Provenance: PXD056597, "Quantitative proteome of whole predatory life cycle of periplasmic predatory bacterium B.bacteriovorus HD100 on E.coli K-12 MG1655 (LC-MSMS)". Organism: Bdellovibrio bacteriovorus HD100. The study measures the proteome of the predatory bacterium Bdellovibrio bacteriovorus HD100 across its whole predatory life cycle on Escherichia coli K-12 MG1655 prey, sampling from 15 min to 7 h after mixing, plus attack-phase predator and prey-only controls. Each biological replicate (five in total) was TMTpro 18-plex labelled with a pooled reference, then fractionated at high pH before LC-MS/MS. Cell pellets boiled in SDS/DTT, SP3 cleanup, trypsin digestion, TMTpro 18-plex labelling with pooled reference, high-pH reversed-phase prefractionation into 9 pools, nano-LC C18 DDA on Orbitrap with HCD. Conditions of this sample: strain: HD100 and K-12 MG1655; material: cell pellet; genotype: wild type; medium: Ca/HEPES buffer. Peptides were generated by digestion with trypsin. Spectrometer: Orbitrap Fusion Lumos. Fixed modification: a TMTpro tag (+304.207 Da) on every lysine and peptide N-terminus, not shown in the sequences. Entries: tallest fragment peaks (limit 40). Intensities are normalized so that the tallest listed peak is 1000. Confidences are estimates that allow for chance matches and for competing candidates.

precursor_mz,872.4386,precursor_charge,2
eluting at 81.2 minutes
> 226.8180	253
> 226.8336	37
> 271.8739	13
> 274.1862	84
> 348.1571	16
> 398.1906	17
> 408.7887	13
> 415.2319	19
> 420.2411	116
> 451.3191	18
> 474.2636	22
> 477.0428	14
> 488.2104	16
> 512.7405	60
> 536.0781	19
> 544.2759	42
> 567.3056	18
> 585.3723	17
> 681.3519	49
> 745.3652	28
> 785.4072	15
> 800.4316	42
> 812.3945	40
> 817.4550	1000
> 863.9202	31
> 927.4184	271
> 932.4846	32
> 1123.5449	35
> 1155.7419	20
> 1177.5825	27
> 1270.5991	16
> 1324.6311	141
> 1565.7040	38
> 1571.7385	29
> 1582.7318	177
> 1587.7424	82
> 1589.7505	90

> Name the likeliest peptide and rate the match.
1. DFNMDPVFAEVR | 99%

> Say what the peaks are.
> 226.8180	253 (?)
> 226.8336	37 (?)
> 271.8739	13 (?)
> 274.1862	84 (y2+)
> 348.1571	16 (FAE internal)
> 398.1906	17 (?)
> 408.7887	13 (?)
> 415.2319	19 (PVFA internal)
> 420.2411	116 (b1+)
> 451.3191	18 (?)
> 474.2636	22 (y4+)
> 477.0428	14 (?)
> 488.2104	16 (?)
> 512.7405	60 (?)
> 536.0781	19 (?)
> 544.2759	42 (PVFAE internal)
> 567.3056	18 (b2+)
> 585.3723	17 (?)
> 681.3519	49 (b3+)
> 745.3652	28 (?)
> 785.4072	15 (?)
> 800.4316	42 (y7-NH3+)
> 812.3945	40 (b4+)
> 817.4550	1000 (y7+)
> 863.9202	31 (parent-NH3++)
> 927.4184	271 (b5+)
> 932.4846	32 (y8+)
> 1123.5449	35 (b7+)
> 1155.7419	20 (?)
> 1177.5825	27 (y10+)
> 1270.5991	16 (b8+)
> 1324.6311	141 (y11+)
> 1565.7040	38 (?)
> 1571.7385	29 (?)
> 1582.7318	177 (?)
> 1587.7424	82 (?)
> 1589.7505	90 (?)